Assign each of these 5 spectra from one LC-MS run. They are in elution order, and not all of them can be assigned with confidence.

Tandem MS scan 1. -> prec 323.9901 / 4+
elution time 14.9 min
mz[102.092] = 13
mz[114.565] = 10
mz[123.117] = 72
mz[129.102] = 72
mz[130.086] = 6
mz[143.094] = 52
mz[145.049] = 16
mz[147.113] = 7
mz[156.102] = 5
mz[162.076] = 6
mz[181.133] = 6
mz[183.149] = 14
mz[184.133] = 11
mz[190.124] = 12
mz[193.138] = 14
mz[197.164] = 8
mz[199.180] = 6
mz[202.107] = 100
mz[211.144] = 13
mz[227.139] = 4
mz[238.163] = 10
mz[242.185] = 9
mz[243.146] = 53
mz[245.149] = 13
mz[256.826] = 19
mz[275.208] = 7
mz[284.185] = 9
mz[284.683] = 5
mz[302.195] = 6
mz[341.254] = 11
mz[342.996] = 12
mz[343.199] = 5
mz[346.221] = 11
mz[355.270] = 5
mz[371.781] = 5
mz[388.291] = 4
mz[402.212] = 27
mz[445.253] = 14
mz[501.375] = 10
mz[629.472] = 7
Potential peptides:
1. KVLPLLKIIKK: 90%
Chemical formula: C64H121N15O12 | Calculated mass: 1291.9319 Da | Mass error: -0.5 ppm | Explained intensity: 21% | Neutral mass: 1291.931 Da
What each peak is: 129.102 -> y1-H2O, 130.086 -> y1-NH3, 147.113 -> y1, 211.144 -> b2-NH3, 275.208 -> y2, 341.254 -> b3, 371.781 -> y6++, 388.291 -> y3, 501.375 -> y4, 629.472 -> y5

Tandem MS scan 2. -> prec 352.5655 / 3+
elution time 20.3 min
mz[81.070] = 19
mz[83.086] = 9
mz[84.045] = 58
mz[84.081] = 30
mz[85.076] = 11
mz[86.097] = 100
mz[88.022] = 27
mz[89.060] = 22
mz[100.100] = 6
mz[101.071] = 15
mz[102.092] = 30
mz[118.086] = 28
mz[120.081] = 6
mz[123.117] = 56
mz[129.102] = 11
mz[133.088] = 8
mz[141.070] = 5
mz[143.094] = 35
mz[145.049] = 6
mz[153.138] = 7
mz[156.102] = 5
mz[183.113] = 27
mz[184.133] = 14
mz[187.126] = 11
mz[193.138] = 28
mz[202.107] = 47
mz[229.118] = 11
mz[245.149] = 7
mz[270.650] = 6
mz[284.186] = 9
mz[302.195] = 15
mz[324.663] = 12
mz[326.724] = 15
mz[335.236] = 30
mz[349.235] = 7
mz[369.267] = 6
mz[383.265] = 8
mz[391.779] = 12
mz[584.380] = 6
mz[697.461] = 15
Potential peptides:
1. KLKDVLLQV: 90%
Chemical formula: C49H90N12O13 | Calculated mass: 1054.6750 Da | Mass error: -0.3 ppm | Explained intensity: 35% | From protein: Myosin-9 (MYH9, P35579) | Organism: Homo sapiens | Neutral mass: 1054.675 Da
What each peak is: 84.045 -> immonium Q-NH3, 84.081 -> immonium K-NH3, 86.097 -> immonium L/I, 101.071 -> immonium Q, 118.086 -> y1, 229.118 -> y2-NH3, 349.235 -> b6++, 584.380 -> b5, 697.461 -> b6

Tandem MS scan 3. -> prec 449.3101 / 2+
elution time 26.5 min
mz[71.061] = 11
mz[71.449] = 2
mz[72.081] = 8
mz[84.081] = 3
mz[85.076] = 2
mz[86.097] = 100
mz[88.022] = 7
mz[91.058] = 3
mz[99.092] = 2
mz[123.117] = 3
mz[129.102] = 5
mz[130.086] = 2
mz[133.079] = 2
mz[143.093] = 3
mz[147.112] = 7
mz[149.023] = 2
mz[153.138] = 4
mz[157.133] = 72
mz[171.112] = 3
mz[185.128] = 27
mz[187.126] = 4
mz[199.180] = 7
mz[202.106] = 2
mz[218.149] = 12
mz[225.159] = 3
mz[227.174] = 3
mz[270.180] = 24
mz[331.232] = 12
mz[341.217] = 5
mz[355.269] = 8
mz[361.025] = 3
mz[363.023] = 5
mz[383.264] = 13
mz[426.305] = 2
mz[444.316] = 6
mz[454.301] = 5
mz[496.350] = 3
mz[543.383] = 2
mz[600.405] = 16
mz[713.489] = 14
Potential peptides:
1. ALLGVIIAK: 99%
Chemical formula: C43H80N10O10 | Calculated mass: 896.6059 Da | Mass error: -0.3 ppm | Explained intensity: 82% | From protein: Hepatitis A virus cellular receptor 1 (HAVCR1, Q96D42) | Organism: Homo sapiens | Neutral mass: 896.606 Da
What each peak is: 72.081 -> immonium V, 84.081 -> immonium K-NH3, 86.097 -> immonium L/I, 129.102 -> y1-H2O, 130.086 -> y1-NH3, 147.112 -> y1, 157.133 -> a2, 171.112 -> LG internal, 185.128 -> b2, 199.180 -> LL-CO internal, 218.149 -> y2, 227.174 -> LL internal, 270.180 -> LGV internal, 331.232 -> y3, 383.264 -> LLGV internal, 426.305 -> y4-H2O, 444.316 -> y4, 454.301 -> b5, 543.383 -> y5, 600.405 -> y6, 713.489 -> y7

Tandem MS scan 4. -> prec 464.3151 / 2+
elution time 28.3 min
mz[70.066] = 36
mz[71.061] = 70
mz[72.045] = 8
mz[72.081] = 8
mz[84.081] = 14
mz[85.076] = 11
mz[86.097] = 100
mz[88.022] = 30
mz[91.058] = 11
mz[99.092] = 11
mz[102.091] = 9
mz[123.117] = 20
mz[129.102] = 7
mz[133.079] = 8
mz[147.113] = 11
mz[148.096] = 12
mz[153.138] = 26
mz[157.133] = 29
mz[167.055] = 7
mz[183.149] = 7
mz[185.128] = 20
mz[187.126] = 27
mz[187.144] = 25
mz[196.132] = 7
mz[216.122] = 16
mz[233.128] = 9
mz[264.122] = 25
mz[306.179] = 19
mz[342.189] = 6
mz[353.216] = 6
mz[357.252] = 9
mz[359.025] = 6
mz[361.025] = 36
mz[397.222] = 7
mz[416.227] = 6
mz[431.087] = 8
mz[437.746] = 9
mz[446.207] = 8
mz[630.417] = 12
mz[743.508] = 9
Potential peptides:
1. LALGVTLLK: 45%
2. IALILSGLK: 10%
Different peptides fit this precursor.
Neutral mass: 926.616 Da
What each peak is, taking the likeliest candidate: 72.081 -> immonium V, 84.081 -> immonium K-NH3, 86.097 -> immonium L/I, 129.102 -> y1-H2O, 147.113 -> y1, 157.133 -> a2, 185.128 -> b2, 630.417 -> y6, 743.508 -> y7

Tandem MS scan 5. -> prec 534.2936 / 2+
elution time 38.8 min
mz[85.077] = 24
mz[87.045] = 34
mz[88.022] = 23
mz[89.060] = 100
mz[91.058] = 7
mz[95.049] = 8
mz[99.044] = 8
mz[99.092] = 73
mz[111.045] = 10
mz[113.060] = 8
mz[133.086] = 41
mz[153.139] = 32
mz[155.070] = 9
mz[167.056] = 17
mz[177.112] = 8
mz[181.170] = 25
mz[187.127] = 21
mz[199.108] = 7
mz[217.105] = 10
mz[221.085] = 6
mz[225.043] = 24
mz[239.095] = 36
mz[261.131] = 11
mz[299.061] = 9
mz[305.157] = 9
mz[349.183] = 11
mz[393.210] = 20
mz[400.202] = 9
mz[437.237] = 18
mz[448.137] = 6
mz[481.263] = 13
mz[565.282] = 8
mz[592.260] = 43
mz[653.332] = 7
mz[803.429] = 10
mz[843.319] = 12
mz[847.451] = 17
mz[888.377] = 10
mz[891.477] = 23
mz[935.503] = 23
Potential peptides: unidentified
Neutral mass: 1066.573 Da

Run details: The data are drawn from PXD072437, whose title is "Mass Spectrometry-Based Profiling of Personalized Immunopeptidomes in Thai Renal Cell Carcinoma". This sample is of Homo sapiens origin. Sample details: material: kidney tumour tissue; clinical group: renal cell carcinoma; extract: HLA class I immunopeptides (W6/32 immunoprecipitation); fraction: 6. Proteolytic digestion was not part of the sample preparation. Spectra were acquired on Q Exactive HF.